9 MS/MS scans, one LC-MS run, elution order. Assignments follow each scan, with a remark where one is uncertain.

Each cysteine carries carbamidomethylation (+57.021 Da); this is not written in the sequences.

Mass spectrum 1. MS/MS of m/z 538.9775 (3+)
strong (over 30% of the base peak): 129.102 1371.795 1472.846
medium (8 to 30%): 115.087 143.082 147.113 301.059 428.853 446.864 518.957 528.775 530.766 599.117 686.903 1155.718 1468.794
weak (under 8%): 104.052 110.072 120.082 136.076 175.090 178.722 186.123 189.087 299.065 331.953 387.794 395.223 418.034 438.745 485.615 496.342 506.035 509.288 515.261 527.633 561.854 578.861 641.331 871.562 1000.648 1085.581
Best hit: AATSEGVQVKRVLEK
How sure: highly likely
Fragment annotation: a2 = 115.09; y1-H2O = 129.10; b2 = 143.08; y1 = 147.11; int TS = 189.09; y7 = 871.56; y10 = 1155.72; y12 = 1371.80; b14 = 1468.79; y13 = 1472.85

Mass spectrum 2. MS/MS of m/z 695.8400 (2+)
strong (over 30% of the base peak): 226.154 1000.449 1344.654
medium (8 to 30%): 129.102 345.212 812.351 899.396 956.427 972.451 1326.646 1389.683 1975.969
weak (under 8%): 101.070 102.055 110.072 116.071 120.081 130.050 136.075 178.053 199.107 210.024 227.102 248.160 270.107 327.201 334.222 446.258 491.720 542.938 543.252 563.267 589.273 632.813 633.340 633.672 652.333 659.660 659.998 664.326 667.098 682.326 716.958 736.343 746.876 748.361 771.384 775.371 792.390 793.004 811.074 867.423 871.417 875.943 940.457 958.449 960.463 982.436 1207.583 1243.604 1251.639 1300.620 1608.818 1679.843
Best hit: no reliable match

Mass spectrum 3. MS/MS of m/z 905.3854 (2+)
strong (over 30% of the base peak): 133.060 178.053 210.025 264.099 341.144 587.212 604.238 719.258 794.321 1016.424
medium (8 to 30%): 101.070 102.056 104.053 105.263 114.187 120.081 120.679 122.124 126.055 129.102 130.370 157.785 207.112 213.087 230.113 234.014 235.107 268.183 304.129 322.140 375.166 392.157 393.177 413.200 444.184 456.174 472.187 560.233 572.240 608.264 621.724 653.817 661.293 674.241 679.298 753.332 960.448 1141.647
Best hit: SFSASQADPLSDPDQMN
How sure: almost certain
Fragment annotation: imm Q = 101.07; imm M = 104.05; imm F = 120.08; y1 = 133.06; a2 = 207.11; int DP = 213.09; b2 = 235.11; y2 = 264.10; b3-H2O = 304.13; b3 = 322.14; int PDQ = 341.14; b4-H2O = 375.17; y3 = 392.16; b4 = 393.18; int DPLS = 413.20; int PDQM = 472.19; y5-NH3 = 587.21; y5 = 604.24; b6 = 608.26; b7-H2O = 661.29; b7 = 679.30; y6 = 719.26; b8 = 794.32; y9 = 1016.42

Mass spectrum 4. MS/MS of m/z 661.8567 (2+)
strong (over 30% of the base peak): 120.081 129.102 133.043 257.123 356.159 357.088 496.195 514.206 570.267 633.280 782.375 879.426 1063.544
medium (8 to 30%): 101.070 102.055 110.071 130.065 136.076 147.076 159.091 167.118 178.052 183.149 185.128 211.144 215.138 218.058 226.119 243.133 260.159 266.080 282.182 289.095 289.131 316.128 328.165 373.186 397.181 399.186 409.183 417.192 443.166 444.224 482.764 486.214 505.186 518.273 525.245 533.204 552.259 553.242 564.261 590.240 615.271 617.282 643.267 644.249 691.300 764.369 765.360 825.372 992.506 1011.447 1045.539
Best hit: GGGPGAGSLQPLALE-(-0.98)
How sure: highly likely
Fragment annotation: imm Q = 101.07; imm E = 102.06; y1 = 147.08; y2 = 260.16; b6 = 397.18; b10-H2O = 764.37; b10 = 782.38; b11 = 879.43; b12 = 992.51; b13-H2O = 1045.54; b13 = 1063.54

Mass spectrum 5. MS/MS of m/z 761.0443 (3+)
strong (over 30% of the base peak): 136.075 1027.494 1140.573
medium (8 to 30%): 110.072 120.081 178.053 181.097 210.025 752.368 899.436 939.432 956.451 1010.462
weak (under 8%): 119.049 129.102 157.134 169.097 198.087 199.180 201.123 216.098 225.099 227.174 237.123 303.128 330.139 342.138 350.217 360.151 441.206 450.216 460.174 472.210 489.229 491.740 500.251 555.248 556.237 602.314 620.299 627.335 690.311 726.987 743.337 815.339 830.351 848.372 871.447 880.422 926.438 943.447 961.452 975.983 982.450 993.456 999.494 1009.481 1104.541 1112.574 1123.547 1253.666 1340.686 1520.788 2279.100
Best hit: LVHSSNNFGAILSSTNVGSNTY-(-0.98)
How sure: highly likely
Fragment annotation: imm H = 110.07; imm F = 120.08; imm Y = 136.08; y1 = 181.10; int TN-H2O = 198.09; int IL-CO = 199.18; int LS = 201.12; int TN = 216.10; int HS = 225.10; int IL = 227.17; int STN = 303.13; b3 = 350.22; int GSNT = 360.15; b8 2+ = 450.22; b12 2+ = 627.34; b7 = 752.37; b17 2+ = 871.45; b8 = 899.44; b9-NH3 = 939.43; b9 = 956.45; a10 = 999.49; b10-H2O = 1009.48; b10-NH3 = 1010.46; b10 = 1027.49; b11-NH3 = 1123.55; b11 = 1140.57; b12 = 1253.67; b13 = 1340.69

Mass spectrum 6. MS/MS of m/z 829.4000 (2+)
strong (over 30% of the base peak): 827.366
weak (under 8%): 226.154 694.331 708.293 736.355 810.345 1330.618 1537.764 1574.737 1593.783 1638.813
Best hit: no reliable match

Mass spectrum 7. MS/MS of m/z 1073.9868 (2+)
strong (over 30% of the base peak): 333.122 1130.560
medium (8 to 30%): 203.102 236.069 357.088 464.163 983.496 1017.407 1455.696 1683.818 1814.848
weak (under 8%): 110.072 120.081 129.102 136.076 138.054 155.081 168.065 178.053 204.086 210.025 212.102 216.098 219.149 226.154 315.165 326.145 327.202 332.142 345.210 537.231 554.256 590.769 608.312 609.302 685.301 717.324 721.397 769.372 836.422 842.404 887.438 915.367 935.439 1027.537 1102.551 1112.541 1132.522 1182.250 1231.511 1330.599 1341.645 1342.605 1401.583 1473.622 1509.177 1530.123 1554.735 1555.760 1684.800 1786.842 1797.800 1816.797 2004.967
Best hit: SQVVGHLDFFPNGGVEMPGC
How sure: almost certain
Fragment annotation: imm H = 110.07; imm F = 120.08; int PG = 155.08; int PN = 212.10; b2 = 216.10; y2 = 236.07; b3 = 315.17; int PNGG = 326.15; int QVV = 327.20; y3 = 333.12; y4 = 464.16; int PNGGVE = 554.26; b6 = 608.31; b7 = 721.40; b15-NH3 2+ = 769.37; b8 = 836.42; b16 2+ = 842.40; b9 = 983.50; y10 = 1017.41; b10-H2O = 1112.54; b10 = 1130.56; b12 = 1341.65; b14 = 1455.70; b16 = 1683.82; a17 = 1786.84; b17-NH3 = 1797.80; b17 = 1814.85

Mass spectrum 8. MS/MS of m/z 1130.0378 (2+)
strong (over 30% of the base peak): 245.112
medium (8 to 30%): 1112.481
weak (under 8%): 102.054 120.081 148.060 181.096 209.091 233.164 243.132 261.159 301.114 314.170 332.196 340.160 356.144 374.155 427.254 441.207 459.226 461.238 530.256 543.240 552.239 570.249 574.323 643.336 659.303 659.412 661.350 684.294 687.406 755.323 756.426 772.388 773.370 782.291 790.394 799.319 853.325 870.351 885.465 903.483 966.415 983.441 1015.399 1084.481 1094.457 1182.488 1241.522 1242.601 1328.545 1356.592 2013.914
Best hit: FLAELLSEPNQTENDALEPE
How sure: highly likely
Fragment annotation: imm E = 102.05; imm F = 120.08; y1 = 148.06; a2 = 233.16; int EL = 243.13; y2 = 245.11; b2 = 261.16; int NDA = 301.11; int LAE = 314.17; b3 = 332.20; int PNQ = 340.16; y3-H2O = 356.14; y3 = 374.16; int LAEL = 427.25; int PNQT = 441.21; b4 = 461.24; int PNQTE = 570.25; b5 = 574.32; a6 = 659.41; int PNQTEN = 684.29; b6 = 687.41; b7-H2O = 756.43; b8-H2O = 885.47; b8 = 903.48; y11-H2O = 1241.52; y12 = 1356.59

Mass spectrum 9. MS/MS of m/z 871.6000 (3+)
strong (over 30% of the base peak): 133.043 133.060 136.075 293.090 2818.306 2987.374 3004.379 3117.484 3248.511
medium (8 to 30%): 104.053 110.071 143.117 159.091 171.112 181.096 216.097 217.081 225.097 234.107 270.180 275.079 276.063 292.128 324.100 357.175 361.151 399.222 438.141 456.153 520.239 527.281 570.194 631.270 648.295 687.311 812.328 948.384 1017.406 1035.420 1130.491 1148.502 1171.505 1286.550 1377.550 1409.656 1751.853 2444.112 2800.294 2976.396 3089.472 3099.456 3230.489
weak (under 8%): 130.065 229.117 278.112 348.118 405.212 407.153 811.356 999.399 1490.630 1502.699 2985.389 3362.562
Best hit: no peptide assigned

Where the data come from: The study covers Homo sapiens and Mus musculus. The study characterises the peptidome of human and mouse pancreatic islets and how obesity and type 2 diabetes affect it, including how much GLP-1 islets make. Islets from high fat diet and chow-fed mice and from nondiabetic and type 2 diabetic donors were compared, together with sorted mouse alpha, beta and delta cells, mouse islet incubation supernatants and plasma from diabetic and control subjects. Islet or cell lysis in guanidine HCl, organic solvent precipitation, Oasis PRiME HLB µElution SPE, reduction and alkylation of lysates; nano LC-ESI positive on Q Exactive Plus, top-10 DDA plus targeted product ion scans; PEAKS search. The peptides were analyzed without enzymatic digestion.